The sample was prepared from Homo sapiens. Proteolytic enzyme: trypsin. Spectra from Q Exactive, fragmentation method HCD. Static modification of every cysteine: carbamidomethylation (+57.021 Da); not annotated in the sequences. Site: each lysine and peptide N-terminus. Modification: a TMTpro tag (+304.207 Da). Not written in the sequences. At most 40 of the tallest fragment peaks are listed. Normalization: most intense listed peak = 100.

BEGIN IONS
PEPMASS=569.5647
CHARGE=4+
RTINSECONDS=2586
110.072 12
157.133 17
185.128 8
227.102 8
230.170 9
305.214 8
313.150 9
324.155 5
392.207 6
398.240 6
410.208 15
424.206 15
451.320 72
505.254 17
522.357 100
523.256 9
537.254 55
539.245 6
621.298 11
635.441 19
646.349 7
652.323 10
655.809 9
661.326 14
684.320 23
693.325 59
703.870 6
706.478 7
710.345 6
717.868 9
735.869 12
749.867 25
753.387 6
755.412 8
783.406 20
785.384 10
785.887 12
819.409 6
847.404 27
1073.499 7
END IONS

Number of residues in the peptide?
Its length is 17 residues.

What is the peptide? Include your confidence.
SNM(+15.99)GHPEPASGLAALAK (prob. 99%)

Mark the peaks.
mz,ion
451.320,y1
522.357,y2
635.441,y3
706.478,y4
710.345,b4
847.404,b5
424.206,b5 2+
1073.499,b7
537.254,b7 2+
621.298,b9 2+
693.325,b11 2+
749.867,b12 2+
785.384,b13 2+
646.349,b4-CH4SO
783.406,b5-CH4SO
655.809,b10-H2O 2+
684.320,b11-H2O 2+
819.409,a5
157.133,LA-CO internal
185.128,LA internal
227.102,PE internal
313.150,PASG internal
324.155,PEP internal
539.245,PEPASG internal
110.072,immonium H
305.214,tag ion
785.887,b13 2+ M+1

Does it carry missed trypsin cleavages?
Missed sites: 0.

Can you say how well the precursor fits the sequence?
Expected m/z 569.5645; deviation +0.4 ppm.

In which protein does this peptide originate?
Fatty acid synthase (FASN, P49327), residues 327 to 343.